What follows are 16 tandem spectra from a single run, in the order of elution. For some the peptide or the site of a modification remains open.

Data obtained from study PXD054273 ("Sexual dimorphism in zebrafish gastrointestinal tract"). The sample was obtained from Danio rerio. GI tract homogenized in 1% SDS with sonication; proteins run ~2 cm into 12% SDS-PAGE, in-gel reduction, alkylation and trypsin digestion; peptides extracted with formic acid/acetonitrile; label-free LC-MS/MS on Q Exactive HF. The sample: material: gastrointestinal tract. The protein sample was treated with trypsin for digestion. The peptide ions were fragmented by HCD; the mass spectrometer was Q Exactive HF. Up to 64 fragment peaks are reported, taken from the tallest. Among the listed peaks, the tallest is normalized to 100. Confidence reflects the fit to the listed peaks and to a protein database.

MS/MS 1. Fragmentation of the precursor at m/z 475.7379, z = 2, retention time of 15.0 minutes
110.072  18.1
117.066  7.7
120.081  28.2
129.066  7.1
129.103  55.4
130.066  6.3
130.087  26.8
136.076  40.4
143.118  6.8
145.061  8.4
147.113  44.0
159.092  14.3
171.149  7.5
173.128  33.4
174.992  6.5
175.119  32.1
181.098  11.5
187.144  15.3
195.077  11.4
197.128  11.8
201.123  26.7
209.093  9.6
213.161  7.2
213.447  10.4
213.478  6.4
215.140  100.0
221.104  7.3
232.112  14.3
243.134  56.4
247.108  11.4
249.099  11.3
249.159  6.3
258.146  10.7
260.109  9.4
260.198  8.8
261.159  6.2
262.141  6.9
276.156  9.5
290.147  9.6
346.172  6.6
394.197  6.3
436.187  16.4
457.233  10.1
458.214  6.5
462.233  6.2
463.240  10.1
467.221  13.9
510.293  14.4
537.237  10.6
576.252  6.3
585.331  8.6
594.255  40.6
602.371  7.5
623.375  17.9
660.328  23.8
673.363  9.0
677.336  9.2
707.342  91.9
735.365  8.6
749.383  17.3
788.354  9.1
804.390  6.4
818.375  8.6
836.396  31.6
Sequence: LELGTC(+57.02)EK at M+1 (99%)
Fragment matches: 147.113 -> y1, 276.156 -> y2, 436.187 -> y3, 537.237 -> y4, 594.255 -> y5, 707.342 -> y6, 243.134 -> b2, 129.103 -> y1-H2O, 130.087 -> y1-NH3, 258.146 -> y2-H2O, 818.375 -> y7-H2O, 215.140 -> a2

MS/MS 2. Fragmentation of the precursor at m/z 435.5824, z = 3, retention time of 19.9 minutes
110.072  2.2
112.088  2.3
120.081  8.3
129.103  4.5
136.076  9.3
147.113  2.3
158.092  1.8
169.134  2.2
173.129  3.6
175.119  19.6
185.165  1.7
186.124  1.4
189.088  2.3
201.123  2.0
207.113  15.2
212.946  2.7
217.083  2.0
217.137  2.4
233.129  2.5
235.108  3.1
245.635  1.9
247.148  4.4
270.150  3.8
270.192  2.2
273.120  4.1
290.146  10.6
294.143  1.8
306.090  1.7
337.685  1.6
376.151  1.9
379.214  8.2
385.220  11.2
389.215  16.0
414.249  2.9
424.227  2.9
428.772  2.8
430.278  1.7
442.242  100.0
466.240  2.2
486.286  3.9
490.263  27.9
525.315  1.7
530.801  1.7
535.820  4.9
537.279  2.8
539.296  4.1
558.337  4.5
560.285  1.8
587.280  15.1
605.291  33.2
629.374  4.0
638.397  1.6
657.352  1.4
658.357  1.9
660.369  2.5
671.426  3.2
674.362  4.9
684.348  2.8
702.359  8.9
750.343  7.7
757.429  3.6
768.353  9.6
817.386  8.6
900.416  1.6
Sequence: SFVDK(+57.02)ISARPK (35%)
Fragment matches: 147.113 -> y1, 558.337 -> y5, 671.426 -> y6, 428.772 -> y7++, 486.286 -> y8++, 535.820 -> y9++, 235.108 -> b2, 129.103 -> y1-H2O, 207.113 -> a2, 112.088 -> imm R-NH3, 120.081 -> imm F

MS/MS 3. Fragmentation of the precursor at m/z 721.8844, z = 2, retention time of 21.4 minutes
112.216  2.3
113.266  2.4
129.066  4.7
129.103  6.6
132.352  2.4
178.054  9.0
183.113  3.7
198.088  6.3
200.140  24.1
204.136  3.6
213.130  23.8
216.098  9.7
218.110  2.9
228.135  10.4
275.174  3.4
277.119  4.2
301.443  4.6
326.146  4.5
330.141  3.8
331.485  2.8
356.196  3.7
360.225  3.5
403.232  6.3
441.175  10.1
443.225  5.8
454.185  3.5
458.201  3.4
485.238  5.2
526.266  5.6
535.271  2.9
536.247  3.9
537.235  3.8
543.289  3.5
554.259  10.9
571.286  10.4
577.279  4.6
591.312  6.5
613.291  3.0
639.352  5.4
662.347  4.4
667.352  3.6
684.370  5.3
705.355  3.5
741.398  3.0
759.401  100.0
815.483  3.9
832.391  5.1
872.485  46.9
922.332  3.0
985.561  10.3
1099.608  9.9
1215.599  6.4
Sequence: unknown

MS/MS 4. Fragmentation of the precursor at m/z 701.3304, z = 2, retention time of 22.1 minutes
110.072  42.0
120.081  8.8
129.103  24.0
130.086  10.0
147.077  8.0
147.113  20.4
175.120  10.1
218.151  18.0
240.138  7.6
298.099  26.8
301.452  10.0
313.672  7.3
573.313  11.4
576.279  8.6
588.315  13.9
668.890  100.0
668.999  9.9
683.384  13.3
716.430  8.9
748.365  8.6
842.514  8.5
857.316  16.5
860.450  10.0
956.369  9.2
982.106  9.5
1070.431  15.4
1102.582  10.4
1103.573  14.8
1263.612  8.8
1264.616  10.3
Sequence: HC(+57.02)TDEDVVNLAK at M+1 (99%)
Fragment matches: 147.113 -> y1, 218.151 -> y2, 1103.573 -> y10, 1263.612 -> y11, 298.099 -> b2, 857.316 -> b7, 956.369 -> b8, 1070.431 -> b9, 129.103 -> y1-H2O, 130.086 -> y1-NH3, 110.072 -> imm H, 1264.616 -> y11 isotope

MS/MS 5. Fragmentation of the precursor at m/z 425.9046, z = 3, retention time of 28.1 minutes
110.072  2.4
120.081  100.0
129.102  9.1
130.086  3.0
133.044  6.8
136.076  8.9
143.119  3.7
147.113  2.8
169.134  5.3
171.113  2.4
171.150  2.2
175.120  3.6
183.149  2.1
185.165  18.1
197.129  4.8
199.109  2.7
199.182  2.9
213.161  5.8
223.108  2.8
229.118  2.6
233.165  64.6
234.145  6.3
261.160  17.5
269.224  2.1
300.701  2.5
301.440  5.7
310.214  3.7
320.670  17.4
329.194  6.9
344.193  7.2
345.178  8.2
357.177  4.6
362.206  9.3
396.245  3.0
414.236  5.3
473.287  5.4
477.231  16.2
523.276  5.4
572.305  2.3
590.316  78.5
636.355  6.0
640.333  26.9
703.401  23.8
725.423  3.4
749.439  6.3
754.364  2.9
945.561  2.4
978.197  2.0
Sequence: LGC(+57.02)PVIIH(+57.02)PGR (40%)
Fragment matches: 175.120 -> y1, 329.194 -> y3, 523.276 -> y4, 636.355 -> y5, 749.439 -> y6, 945.561 -> y8, 473.287 -> y8++, 171.113 -> b2, 143.119 -> a2, 110.072 -> imm H, 133.044 -> imm C(cam)

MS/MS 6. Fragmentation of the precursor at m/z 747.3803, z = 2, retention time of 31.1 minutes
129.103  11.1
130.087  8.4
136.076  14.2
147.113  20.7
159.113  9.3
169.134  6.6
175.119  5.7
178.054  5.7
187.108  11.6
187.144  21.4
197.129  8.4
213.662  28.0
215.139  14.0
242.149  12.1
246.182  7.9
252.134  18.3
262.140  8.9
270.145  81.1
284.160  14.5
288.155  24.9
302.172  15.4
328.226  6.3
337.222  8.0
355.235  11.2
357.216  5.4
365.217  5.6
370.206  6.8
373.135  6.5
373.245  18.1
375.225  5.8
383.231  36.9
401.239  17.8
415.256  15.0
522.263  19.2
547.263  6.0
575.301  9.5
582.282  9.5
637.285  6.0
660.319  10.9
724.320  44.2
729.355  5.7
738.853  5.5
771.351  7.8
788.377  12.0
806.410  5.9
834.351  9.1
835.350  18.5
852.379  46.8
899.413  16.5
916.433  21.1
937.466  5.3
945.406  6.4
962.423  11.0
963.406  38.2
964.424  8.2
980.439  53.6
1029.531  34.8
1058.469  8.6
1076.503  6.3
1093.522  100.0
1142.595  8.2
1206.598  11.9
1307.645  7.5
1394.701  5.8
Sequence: VSTILQQSDM(+15.99)EVK (99%)
Fragment matches: 147.113 -> y1, 246.182 -> y2, 375.225 -> y3, 522.263 -> y4, 637.285 -> y5, 724.320 -> y6, 852.379 -> y7, 980.439 -> y8, 1093.522 -> y9, 547.263 -> y9++, 1206.598 -> y10, 1307.645 -> y11, 1394.701 -> y12, 187.108 -> b2, 288.155 -> b3, 401.239 -> b4, 129.103 -> y1-H2O, 130.087 -> y1-NH3, 357.216 -> y3-H2O, 660.319 -> y6-CH4SO, 788.377 -> y7-CH4SO, 835.350 -> y7-NH3, 916.433 -> y8-CH4SO, 962.423 -> y8-H2O, 963.406 -> y8-NH3, 1076.503 -> y9-NH3, 270.145 -> b3-H2O, 383.231 -> b4-H2O, 159.113 -> a2, 373.245 -> a4, 187.144 -> int TI-CO, 197.129 -> int TI-H2O, 215.139 -> int TI, 242.149 -> int LQ, 284.160 -> int STI-H2O, 302.172 -> int STI, 328.226 -> int TIL, 355.235 -> int ILQ, 370.206 -> int LQQ, 415.256 -> int STIL

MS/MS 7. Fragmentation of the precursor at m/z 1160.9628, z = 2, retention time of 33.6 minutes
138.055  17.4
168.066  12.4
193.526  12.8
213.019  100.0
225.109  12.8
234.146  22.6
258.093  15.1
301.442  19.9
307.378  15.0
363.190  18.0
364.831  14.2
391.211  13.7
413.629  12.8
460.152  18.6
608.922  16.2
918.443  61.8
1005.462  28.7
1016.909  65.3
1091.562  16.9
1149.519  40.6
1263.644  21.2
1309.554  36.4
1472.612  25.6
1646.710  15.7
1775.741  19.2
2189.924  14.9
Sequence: SSNPC(+57.02)SDTYC(+57.02)GSSPESEIESK (90%)
Fragment matches: 234.146 -> y2, 363.190 -> y3, 918.443 -> y8, 1005.462 -> y9, 1149.519 -> y11, 1309.554 -> y12, 1472.612 -> y13, 1775.741 -> y16, 1016.909 -> y18++, 258.093 -> int PC(+57.02), 460.152 -> int PC(+57.02)SD

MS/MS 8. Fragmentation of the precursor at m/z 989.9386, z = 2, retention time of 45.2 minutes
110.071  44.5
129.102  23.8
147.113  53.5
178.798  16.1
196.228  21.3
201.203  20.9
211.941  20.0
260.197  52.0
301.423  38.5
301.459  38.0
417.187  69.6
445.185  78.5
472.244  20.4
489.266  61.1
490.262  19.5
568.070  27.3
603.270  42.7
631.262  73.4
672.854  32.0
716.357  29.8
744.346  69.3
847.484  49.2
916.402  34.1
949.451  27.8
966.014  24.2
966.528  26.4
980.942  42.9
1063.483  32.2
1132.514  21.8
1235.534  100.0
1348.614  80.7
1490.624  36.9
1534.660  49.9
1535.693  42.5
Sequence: YSGHWLGDNGANW(+31.99)NDIK (85%)
Fragment matches: 147.113 -> y1, 260.197 -> y2, 489.266 -> y4, 949.451 -> y8, 1063.483 -> y9, 1235.534 -> y11, 1348.614 -> y12, 445.185 -> b4, 631.262 -> b5, 744.346 -> b6, 916.402 -> b8, 1490.624 -> b13, 129.102 -> y1-H2O, 472.244 -> y4-NH3, 417.187 -> a4, 603.270 -> a5, 716.357 -> a6, 980.942 -> precursor-H2O++, 110.071 -> imm H

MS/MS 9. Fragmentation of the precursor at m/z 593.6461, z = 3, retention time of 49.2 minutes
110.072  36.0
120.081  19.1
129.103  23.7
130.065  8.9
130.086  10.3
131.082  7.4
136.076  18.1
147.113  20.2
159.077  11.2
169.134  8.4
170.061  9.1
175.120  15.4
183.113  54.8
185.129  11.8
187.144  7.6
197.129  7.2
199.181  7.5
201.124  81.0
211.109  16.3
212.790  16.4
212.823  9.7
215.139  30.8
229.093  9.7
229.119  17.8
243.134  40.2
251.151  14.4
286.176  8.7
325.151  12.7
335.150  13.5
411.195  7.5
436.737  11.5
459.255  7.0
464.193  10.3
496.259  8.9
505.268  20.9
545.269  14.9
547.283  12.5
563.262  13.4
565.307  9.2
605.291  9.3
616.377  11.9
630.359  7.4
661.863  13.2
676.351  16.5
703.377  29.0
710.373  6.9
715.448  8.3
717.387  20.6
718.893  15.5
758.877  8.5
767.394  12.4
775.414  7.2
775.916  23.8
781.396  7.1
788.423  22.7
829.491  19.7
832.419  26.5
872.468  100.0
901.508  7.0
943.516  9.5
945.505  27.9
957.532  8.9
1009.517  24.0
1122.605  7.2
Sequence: EVNNSLLHPVIVEC(+57.02)R (99%)
Fragment matches: 175.120 -> y1, 335.150 -> y2, 464.193 -> y3, 563.262 -> y4, 676.351 -> y5, 775.414 -> y6, 872.468 -> y7, 436.737 -> y7++, 1009.517 -> y8, 505.268 -> y8++, 1122.605 -> y9, 661.863 -> y11++, 718.893 -> y12++, 775.916 -> y13++, 229.119 -> b2, 496.259 -> y8-H2O++, 710.373 -> y12-NH3++, 767.394 -> y13-NH3++, 211.109 -> b2-H2O, 325.151 -> b3-H2O, 201.124 -> a2, 169.134 -> int PV-CO, 197.129 -> int PV, 229.093 -> int NN, 251.151 -> int LH, 110.072 -> imm H

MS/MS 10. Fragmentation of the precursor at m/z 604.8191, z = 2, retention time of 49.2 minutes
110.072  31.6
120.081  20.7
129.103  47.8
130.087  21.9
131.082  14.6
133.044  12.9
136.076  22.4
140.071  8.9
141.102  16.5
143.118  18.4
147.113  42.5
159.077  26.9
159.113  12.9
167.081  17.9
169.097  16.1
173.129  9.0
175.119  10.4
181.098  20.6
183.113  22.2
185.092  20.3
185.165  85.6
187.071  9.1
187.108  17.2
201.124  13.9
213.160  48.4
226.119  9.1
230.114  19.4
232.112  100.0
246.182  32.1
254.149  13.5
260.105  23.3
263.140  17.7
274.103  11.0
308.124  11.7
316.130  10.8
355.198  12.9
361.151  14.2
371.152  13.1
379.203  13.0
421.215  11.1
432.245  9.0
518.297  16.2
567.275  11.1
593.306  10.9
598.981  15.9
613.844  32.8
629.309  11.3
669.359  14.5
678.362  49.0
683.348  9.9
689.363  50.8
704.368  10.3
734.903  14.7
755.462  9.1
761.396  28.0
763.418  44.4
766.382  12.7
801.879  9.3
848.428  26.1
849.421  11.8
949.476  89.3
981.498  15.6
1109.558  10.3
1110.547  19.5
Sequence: VSGYIPW(+31.99)INK (35%)
Fragment matches: 147.113 -> y1, 689.363 -> y5, 1109.558 -> y9, 187.108 -> b2, 129.103 -> y1-H2O, 130.087 -> y1-NH3, 169.097 -> b2-H2O, 226.119 -> b3-H2O, 159.113 -> a2, 136.076 -> imm Y

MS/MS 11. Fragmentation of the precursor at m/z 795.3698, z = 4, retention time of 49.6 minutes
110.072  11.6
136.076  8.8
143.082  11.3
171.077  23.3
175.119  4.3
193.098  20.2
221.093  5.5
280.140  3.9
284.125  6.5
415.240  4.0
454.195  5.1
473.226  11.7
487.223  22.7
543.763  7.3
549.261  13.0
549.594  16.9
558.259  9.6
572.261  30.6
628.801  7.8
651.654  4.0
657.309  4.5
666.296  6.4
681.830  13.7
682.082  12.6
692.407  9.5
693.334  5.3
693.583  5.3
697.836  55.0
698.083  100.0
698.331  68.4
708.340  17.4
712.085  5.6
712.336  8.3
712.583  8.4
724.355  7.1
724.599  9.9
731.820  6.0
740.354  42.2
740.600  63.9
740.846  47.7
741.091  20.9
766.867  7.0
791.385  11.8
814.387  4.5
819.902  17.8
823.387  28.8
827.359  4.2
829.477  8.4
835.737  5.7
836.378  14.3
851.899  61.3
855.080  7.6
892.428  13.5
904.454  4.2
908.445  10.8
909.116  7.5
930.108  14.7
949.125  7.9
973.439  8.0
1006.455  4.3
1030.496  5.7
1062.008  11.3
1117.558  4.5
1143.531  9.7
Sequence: GYP(+15.99)GP(+15.99)P(+15.99)GPDGIP(+15.99)GHIGP(+15.99)P(+15.99)GPSSM(+15.99)DHGFLVTR (30%); GYP(+15.99)GPP(+15.99)GP(+15.99)DGIP(+15.99)GHIGP(+15.99)P(+15.99)GPSSM(+15.99)DHGFLVTR (30%)
These differ only in where the modification sits.
Fragment matches for the leading candidate: 175.119 -> y1, 692.407 -> y6, 829.477 -> y7, 415.240 -> y7++, 681.830 -> y12++, 766.867 -> y14++, 823.387 -> y15++, 549.261 -> y15+++, 851.899 -> y16++, 908.445 -> y17++, 651.654 -> y18+++, 1062.008 -> y20++, 708.340 -> y20+++, 835.737 -> y24+++, 892.428 -> y26+++, 930.108 -> y27+++, 949.125 -> y28+++, 712.085 -> y28++++, 740.354 -> y29++++, 221.093 -> b2, 791.385 -> y15-CH4SO++, 814.387 -> y15-H2O++, 819.902 -> y16-CH4SO++, 193.098 -> a2, 284.125 -> int P(+15.99)GP(+15.99), 454.195 -> int P(+15.99)GP(+15.99)P(+15.99)G, 110.072 -> imm H, 136.076 -> imm Y, 549.594 -> y15+++ isotope, 712.336 -> y28++++ isotope, 712.583 -> y28++++ 2nd isotope, 740.600 -> y29++++ isotope, 740.846 -> y29++++ 2nd isotope, 741.091 -> y29++++ 3rd isotope

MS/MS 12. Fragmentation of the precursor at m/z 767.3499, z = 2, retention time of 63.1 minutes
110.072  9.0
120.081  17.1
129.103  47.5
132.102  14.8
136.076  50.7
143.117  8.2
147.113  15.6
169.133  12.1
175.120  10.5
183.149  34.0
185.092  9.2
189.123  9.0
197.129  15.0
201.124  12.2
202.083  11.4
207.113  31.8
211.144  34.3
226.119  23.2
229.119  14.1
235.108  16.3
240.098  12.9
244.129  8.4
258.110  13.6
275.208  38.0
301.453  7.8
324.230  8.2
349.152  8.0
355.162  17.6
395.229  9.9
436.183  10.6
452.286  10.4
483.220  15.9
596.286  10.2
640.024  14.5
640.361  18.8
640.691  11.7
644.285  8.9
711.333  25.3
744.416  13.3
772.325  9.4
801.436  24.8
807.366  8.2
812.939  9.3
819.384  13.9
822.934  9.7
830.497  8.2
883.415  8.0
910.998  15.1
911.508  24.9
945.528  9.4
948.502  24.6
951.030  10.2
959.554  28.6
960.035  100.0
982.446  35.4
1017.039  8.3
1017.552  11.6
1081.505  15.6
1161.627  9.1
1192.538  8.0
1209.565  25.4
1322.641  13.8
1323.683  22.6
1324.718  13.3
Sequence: KDIYDFTTSGC(+57.02)GGL (65%)
Fragment matches: 132.102 -> y1, 189.123 -> y2, 244.129 -> b2, 883.415 -> b7, 226.119 -> b2-H2O, 120.081 -> imm F, 136.076 -> imm Y

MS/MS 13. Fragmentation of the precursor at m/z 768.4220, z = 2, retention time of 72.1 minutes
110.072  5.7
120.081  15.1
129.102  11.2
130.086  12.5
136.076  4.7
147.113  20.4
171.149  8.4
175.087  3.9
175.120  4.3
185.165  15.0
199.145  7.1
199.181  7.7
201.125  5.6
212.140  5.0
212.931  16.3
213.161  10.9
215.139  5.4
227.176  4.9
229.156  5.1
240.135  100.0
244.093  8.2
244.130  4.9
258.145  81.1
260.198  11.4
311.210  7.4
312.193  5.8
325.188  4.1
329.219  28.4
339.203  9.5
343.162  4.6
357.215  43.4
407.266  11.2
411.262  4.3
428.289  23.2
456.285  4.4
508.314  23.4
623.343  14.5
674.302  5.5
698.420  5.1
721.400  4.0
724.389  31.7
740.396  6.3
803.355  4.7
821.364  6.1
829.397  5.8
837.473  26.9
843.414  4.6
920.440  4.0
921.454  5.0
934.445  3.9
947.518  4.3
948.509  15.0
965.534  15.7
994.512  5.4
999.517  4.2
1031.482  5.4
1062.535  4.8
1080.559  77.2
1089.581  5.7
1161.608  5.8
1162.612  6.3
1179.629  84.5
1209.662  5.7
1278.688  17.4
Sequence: GSLVVDQLTDTFIK (75%)
Fragment matches: 147.113 -> y1, 260.198 -> y2, 407.266 -> y3, 508.314 -> y4, 623.343 -> y5, 724.389 -> y6, 837.473 -> y7, 965.534 -> y8, 1080.559 -> y9, 1179.629 -> y10, 1278.688 -> y11, 258.145 -> b3, 357.215 -> b4, 456.285 -> b5, 129.102 -> y1-H2O, 130.086 -> y1-NH3, 947.518 -> y8-H2O, 948.509 -> y8-NH3, 1161.608 -> y10-H2O, 1162.612 -> y10-NH3, 240.135 -> b3-H2O, 339.203 -> b4-H2O, 329.219 -> a4, 428.289 -> a5, 171.149 -> int VV-CO, 185.165 -> int LV-CO, 199.145 -> int VV, 201.125 -> int SL, 213.161 -> int LV, 215.139 -> int LT, 244.093 -> int DQ, 343.162 -> int VDQ, 120.081 -> imm F

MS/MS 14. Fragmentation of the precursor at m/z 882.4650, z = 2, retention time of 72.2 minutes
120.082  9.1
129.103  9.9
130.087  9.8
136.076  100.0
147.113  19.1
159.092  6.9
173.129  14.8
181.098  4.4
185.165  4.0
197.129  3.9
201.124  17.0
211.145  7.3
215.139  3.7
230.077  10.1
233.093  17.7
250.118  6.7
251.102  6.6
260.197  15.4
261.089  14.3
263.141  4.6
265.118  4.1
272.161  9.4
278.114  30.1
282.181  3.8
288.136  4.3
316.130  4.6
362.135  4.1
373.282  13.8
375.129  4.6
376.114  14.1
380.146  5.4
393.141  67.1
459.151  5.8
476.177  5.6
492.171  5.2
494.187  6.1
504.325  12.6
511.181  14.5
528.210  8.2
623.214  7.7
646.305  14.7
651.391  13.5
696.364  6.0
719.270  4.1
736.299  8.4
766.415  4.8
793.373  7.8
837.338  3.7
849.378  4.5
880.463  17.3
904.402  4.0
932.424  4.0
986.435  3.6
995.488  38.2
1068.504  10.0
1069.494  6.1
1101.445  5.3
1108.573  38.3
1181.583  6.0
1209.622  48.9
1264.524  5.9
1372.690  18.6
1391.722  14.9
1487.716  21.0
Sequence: TVATPLLFQFPTD(+57.02)EK (40%); TVATPLLFQFPTDE(+57.02)K (35%)
These differ only in where the modification sits.
Fragment matches for the leading candidate: 147.113 -> y1, 646.305 -> y5, 793.373 -> y6, 1068.504 -> y8, 1181.583 -> y9, 1391.722 -> y11, 696.364 -> y11++, 201.124 -> b2, 272.161 -> b3, 129.103 -> y1-H2O, 130.087 -> y1-NH3, 904.402 -> y7-NH3, 173.129 -> a2, 120.082 -> imm F

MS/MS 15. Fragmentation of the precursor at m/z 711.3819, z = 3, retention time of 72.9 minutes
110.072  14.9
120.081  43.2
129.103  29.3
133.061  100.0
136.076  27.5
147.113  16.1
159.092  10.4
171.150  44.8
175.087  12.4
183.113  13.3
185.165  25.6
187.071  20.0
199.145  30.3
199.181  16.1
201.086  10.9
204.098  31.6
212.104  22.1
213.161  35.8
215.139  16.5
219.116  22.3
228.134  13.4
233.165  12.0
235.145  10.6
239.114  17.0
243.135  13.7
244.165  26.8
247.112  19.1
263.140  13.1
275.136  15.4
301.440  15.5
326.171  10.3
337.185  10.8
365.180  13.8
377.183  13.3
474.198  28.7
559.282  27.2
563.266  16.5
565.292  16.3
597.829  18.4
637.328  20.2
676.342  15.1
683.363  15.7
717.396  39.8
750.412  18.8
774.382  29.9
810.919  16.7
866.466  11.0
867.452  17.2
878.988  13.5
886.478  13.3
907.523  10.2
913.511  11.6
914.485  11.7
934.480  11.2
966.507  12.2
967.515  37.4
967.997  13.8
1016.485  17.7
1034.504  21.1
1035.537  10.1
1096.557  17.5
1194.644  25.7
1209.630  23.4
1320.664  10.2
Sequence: VVAELN(+0.98)GKNVEEVIAQGFSK (50%)
Fragment matches: 147.113 -> y1, 637.328 -> y6, 750.412 -> y7, 1320.664 -> y12, 810.919 -> y15++, 867.452 -> y16++, 967.515 -> y18++, 199.145 -> b2, 129.103 -> y1-H2O, 275.136 -> y5-NH3++, 171.150 -> a2, 120.081 -> imm F

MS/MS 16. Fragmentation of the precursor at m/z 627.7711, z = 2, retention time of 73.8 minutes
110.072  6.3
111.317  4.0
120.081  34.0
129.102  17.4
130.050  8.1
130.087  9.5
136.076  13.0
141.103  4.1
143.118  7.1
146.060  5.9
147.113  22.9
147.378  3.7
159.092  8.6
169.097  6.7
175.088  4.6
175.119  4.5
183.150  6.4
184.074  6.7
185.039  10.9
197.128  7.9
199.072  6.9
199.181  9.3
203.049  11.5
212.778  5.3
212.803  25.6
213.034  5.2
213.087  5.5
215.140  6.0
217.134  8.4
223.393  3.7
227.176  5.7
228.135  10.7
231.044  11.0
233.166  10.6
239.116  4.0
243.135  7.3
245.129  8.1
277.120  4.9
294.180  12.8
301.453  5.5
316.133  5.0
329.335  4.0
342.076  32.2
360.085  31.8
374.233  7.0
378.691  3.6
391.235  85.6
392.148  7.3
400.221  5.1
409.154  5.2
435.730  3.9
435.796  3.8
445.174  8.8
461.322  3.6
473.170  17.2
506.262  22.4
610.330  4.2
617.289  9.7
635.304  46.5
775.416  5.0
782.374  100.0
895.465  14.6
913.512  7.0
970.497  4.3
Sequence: C(+39.99)SELFEDPFK (75%)
Fragment matches: 147.113 -> y1, 294.180 -> y2, 391.235 -> y3, 506.262 -> y4, 635.304 -> y5, 782.374 -> y6, 895.465 -> y7, 231.044 -> b2, 360.085 -> b3, 473.170 -> b4, 129.102 -> y1-H2O, 130.087 -> y1-NH3, 617.289 -> y5-H2O, 213.034 -> b2-H2O, 342.076 -> b3-H2O, 203.049 -> a2, 445.174 -> a4, 213.087 -> int DP, 215.140 -> int EL-CO, 217.134 -> int PF-CO, 243.135 -> int EL, 245.129 -> int PF, 277.120 -> int FE, 392.148 -> int FED, 120.081 -> imm F